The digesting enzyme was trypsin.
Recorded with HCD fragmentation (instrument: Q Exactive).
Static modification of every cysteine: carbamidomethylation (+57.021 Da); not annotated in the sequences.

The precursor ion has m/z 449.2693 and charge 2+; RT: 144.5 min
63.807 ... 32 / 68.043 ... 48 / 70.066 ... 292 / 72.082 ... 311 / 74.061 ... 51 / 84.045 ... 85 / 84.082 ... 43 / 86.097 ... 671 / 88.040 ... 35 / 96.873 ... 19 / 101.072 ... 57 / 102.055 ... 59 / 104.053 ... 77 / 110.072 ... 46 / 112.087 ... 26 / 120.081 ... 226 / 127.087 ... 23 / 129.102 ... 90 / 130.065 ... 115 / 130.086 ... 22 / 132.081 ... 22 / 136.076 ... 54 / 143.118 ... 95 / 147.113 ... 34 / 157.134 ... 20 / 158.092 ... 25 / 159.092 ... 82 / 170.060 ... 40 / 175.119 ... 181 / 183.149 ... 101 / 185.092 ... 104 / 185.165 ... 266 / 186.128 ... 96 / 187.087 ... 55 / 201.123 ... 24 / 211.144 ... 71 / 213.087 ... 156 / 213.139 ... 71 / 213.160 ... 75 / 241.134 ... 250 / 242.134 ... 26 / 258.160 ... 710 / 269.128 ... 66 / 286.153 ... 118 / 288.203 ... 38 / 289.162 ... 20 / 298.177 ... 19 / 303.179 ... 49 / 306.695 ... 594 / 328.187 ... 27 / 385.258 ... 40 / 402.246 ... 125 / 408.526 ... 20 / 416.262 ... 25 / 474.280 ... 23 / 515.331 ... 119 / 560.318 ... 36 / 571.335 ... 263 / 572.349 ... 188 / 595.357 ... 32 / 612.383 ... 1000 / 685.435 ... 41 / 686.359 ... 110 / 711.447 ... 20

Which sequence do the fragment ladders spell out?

The precursor m/z of 449.2693 at charge 2+ translates to a neutral mass of 896.524 Da.

y series, C-terminal end first, starting from the mass of water plus a proton (19.018):
y1 175.119: +156.101 = R
y2 289.162: +114.043 = N
y3 402.246: +113.084 = L/I
y4 515.331: +113.085 = L/I
y5 612.383: +97.052 = P
y6 711.447: +99.064 = V
Final y -> MH+: 186.08 = W

Calculated mass 896.523 Da; matched peptide WVPLLNR. The ladders do not distinguish L from I.

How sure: confident, 99%
Labelled peaks:
y1 +R 175.119
y2 +N 289.162
y3 +L 402.246
y4 +L 515.331
y5 +P 612.383
y5^2+ 306.695
y6 +V 711.447
b2 +WV 286.153
y1-NH3 158.092
y5-NH3 595.357
a2 258.160
int(PL-CO) 183.149
int(PL) 211.144
P immonium 70.066
V immonium 72.082
L/I immonium 86.097
R-NH3 immonium 112.087
W immonium 159.092